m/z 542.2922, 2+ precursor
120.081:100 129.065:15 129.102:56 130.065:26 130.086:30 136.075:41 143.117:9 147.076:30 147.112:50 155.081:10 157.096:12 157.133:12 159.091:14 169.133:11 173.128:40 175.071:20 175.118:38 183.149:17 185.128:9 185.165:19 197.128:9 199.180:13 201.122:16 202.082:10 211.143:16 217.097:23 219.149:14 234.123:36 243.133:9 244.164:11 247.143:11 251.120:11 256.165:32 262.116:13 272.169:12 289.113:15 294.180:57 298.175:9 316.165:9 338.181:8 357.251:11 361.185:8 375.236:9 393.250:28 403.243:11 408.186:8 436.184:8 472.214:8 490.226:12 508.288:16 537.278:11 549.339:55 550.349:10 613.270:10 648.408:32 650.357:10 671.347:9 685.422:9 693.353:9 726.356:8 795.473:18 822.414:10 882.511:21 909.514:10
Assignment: SSNFVGVVFK
Confidence: 99%
Elemental formula: C51H78N12O14
Theoretical neutral mass: 1082.5760 Da
Backbone bonds with an ion: 7 of 9
Source protein: Cholesterol transporter ABCA5 (Abca5, Q8K448)
Residues: 123-132
Organism: Mus musculus
Precursor neutral mass: 1082.570 Da
Fragment ions: [(120.08, "imm. F"), (294.18, "y2"), (129.10, "y1-H2O"), (549.34, "y5"), (147.11, "y1"), (256.17, "internal-VGV"), (648.41, "y6"), (147.08, "a2"), (130.09, "y1-NH3"), (393.25, "y3"), (175.07, "b2"), (795.47, "y7"), (289.11, "b3"), (909.51, "y8"), (375.24, "y3-H2O"), (436.18, "b4"), (361.19, "internal-NFV"), (408.19, "a4")]
Probably mixed in: M[+15.9949]THNLLLNYGLYR (3+, m/z 541.95): y1 175.12, y2 338.18, y4 508.29, b5 613.27, y5 671.35, b6 726.36

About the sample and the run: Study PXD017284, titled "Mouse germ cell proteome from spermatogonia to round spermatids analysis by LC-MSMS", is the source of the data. Source organism: Mus musculus. Conditions of this sample: material: male germ cells; fraction: fraction 5. Digestion enzyme: trypsin. Precursors were fragmented using HCD; instrument: Q Exactive HF.